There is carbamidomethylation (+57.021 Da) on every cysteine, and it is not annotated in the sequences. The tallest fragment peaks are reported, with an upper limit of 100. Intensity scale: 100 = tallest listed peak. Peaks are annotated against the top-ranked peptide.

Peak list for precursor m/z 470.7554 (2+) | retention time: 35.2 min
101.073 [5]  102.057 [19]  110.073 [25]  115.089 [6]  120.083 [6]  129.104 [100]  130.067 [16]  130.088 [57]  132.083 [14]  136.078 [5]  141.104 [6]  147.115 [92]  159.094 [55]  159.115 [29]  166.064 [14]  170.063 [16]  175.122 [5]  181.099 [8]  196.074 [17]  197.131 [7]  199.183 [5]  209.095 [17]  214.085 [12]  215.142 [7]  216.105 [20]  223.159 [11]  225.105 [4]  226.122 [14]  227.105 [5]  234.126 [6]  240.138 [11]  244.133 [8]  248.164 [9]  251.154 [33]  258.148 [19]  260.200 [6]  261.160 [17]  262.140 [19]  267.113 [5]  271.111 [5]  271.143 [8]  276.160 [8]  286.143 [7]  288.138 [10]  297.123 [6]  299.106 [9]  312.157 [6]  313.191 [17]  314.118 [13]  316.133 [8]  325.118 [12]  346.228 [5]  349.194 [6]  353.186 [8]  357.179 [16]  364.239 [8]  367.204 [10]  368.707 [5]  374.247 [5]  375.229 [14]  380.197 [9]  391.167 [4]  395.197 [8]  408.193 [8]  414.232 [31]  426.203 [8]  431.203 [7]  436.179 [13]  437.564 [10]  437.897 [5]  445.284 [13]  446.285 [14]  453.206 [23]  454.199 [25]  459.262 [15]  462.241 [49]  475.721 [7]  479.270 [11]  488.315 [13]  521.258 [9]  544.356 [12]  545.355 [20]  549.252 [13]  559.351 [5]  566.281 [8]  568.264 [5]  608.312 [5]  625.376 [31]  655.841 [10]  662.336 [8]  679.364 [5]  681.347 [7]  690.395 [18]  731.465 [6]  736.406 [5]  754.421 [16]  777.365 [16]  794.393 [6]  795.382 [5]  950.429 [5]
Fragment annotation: 147.115 = y1+ +K, 262.140 = y2+ +D, 375.229 = y3+ +I, 488.315 = y4+ +L, 625.376 = y5+ +H, 313.191 = y5++, 754.421 = y6+ +E, 316.133 = b2+ +WE, 566.281 = b4+ +HL, 679.364 = b5+ +I, 794.393 = b6+ +D, 129.104 = y1-H2O+, 130.088 = y1-NH3+, 244.133 = y2-H2O+, 736.406 = y6-H2O+, 368.707 = y6-H2O++, 288.138 = a2+, 462.241 = precursor-NH3++, 364.239 = int(HLI), 380.197 = int(EHL), 479.270 = int(HLID), 102.057 = immonium E, 110.073 = immonium H, 159.094 = immonium W
Best candidate: WEHLIDK [high]
Modifications: none
Chemical formula: C44H65N11O12
Precursor mass error: +15.8 ppm
Bond coverage: 6 of 6
Measured neutral mass: 939.496 Da
Order not fixed by the main ion series: none

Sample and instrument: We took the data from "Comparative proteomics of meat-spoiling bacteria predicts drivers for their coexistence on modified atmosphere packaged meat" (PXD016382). enzyme=trypsin. Note that the data were acquired on Q Exactive HF-X with HCD fragmentation.